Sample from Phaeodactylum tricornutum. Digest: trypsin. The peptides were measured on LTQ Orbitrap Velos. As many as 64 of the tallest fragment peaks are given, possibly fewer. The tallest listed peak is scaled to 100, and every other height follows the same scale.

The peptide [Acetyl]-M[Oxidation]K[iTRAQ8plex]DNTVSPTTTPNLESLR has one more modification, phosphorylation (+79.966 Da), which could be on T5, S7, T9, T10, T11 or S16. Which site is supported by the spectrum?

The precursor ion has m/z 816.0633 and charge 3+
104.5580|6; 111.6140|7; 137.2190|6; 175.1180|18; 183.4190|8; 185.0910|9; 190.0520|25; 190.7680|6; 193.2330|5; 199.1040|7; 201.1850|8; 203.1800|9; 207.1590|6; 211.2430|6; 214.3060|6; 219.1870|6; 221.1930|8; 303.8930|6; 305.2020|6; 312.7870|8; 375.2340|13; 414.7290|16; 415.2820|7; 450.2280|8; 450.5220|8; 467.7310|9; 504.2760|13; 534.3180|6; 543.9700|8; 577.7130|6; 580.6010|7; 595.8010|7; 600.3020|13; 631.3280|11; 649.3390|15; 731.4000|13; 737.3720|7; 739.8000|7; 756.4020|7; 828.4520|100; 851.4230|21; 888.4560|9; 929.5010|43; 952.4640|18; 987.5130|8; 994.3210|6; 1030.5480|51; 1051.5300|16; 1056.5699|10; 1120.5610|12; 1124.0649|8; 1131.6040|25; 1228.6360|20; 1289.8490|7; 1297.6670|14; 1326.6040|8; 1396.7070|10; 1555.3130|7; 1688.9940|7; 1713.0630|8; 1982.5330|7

When tested against b5 at 952.4640 and b6 at 1051.5300, the placement at S7 holds and the placement at T5 does not. Supporting ion data: y10 at 1131.6040 and y11 at 1228.6360. Fit: S7, not T9. S7 accounts for y9 at 1030.5480, y10 at 1131.6040 and y11 at 1228.6360, which T10 cannot do. The site is S7, that is, [Acetyl]-M[Oxidation]K[iTRAQ8plex]DNTVS[Phospho]PTTTPNLESLR.

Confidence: confident, 99%
Peak labels: 175.12 (y1); 190.05 (b1); 375.23 (y3); 414.73 (y7^2); 467.73 (b5-H2O^2); 504.28 (y4); 649.34 (y12-H3PO4^2); 731.40 (y6); 737.37 (b3); 828.45 (y7); 851.42 (b4); 929.50 (y8); 952.46 (b5); 1030.55 (y9); 1051.53 (b6); 1120.56 (b7-H3PO4); 1131.60 (y10); 1228.64 (y11); 1297.67 (y12-H3PO4)